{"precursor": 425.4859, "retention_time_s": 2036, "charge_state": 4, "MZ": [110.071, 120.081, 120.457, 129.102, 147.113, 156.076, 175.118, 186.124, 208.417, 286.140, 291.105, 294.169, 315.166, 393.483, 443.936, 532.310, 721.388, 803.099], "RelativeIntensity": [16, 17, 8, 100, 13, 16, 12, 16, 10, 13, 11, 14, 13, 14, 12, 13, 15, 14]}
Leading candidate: KKILYEGTHLDPER
Posterior probability: 60%
Precursor neutral mass: 1697.914 Da
Assigned peaks:
175.12,y1
315.17,y5++
129.10,b2++
110.07,immonium H

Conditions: organism=Homo sapiens. Recorded for this sample: strain: HepG2; material: cell lysate; extract: RNA pulldown, in-gel tryptic digest. enzyme=trypsin. These are HCD spectra acquired on Orbitrap Fusion.